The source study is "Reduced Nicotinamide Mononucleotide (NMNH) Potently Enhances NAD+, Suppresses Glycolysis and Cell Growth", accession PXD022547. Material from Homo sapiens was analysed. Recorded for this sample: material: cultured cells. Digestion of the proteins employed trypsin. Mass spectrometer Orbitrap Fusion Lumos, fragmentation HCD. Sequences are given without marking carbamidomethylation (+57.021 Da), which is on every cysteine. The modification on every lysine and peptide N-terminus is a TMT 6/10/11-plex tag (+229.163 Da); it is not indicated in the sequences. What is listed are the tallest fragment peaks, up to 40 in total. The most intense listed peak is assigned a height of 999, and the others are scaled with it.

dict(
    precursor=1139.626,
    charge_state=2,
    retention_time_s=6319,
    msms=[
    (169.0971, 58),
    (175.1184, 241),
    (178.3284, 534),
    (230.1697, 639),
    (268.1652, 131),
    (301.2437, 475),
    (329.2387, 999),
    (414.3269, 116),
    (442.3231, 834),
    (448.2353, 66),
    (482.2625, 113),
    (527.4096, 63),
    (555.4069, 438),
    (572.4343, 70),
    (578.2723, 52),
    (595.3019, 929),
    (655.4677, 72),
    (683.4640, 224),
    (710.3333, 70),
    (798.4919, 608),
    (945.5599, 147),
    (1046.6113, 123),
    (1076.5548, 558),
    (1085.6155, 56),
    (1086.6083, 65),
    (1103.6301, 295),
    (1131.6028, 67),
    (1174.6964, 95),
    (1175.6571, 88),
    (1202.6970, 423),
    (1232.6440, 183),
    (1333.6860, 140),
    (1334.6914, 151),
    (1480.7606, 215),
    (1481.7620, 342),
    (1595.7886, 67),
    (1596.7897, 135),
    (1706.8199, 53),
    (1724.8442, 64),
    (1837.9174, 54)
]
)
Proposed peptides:
* VILQDFTGVPAVVDFAAMR [0.99]
Modified residues: only the fixed ones | Theoretical neutral mass: 2277.2394 Da | Intensity explained: 90% | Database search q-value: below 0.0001 | Organism: Homo sapiens | Stretches of unproven order: P10-V13, A16-M18
Identified fragments:
169.0971  internal PA
175.1184  y1
230.1697  tag ion
268.1652  internal VPA
301.2437  a1
329.2387  b1
414.3269  a2
442.3231  b2
448.2353  y4
482.2625  internal PAVVD
527.4096  a3
555.4069  b3
578.2723  y5-NH3
595.3019  y5
655.4677  a4
683.4640  b4
710.3333  y6
798.4919  b5
945.5599  b6
1046.6113  b7
1076.5548  y10
1085.6155  b8-H2O
1086.6083  b8-NH3
1103.6301  b8
1174.6964  a9
1202.6970  b9
1232.6440  y12
1333.6860  y13
1334.6914  y13 M+1
1480.7606  y14
1481.7620  y14 M+1
1595.7886  y15
1706.8199  y16-NH3